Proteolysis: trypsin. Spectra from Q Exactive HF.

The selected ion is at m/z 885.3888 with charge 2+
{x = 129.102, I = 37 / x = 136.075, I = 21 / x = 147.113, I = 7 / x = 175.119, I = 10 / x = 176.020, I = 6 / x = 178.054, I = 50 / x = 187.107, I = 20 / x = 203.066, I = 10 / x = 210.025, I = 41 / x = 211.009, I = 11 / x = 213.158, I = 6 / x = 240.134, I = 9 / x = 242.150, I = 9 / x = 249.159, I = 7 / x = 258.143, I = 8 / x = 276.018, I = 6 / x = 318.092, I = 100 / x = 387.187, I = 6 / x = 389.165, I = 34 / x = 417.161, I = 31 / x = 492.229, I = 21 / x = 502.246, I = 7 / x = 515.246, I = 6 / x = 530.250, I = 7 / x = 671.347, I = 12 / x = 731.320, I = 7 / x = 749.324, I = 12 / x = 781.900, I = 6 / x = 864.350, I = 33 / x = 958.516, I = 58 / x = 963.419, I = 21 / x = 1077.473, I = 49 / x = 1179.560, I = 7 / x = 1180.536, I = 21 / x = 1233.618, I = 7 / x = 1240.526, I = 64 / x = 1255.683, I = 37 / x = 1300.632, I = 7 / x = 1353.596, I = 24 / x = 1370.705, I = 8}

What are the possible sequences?
SDDVLYNVDQESEEK
Confidence in the match: confident, 99%
Could also be: none

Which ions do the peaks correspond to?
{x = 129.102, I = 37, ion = y_1-18 / x = 136.075, I = 21, ion = imm(Y) / x = 147.113, I = 7, ion = y_1 / x = 175.119, I = 10, ion = none / x = 176.020, I = 6, ion = none / x = 178.054, I = 50, ion = none / x = 187.107, I = 20, ion = none / x = 203.066, I = 10, ion = b_2 / x = 210.025, I = 41, ion = none / x = 211.009, I = 11, ion = none / x = 213.158, I = 6, ion = internal-VL / x = 240.134, I = 9, ion = none / x = 242.150, I = 9, ion = none / x = 249.159, I = 7, ion = none / x = 258.143, I = 8, ion = y_2-18 / x = 276.018, I = 6, ion = none / x = 318.092, I = 100, ion = b_3 / x = 387.187, I = 6, ion = y_3-18 / x = 389.165, I = 34, ion = a_4 / x = 417.161, I = 31, ion = b_4 / x = 492.229, I = 21, ion = y_4 / x = 502.246, I = 7, ion = a_5 / x = 515.246, I = 6, ion = none / x = 530.250, I = 7, ion = b_5 / x = 671.347, I = 12, ion = none / x = 731.320, I = 7, ion = y_6-18 / x = 749.324, I = 12, ion = y_6 / x = 781.900, I = 6, ion = none / x = 864.350, I = 33, ion = y_7 / x = 958.516, I = 58, ion = none / x = 963.419, I = 21, ion = y_8 / x = 1077.473, I = 49, ion = y_9 / x = 1179.560, I = 7, ion = none / x = 1180.536, I = 21, ion = none / x = 1233.618, I = 7, ion = none / x = 1240.526, I = 64, ion = y_10 / x = 1255.683, I = 37, ion = none / x = 1300.632, I = 7, ion = none / x = 1353.596, I = 24, ion = y_11 / x = 1370.705, I = 8, ion = none}

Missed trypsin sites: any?
Missed cleavages: none.

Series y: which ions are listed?
y1, y4, y6, y7, y8, y9, y10 and y11.

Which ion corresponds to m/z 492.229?
m/z: 492.229 | Ion: y_4 | Description: the last 4 residues (SEEK), charge 1+

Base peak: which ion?
The peak at m/z 318.092 belongs to b_3, i.e. the first 3 residues (SDD), charge 1+.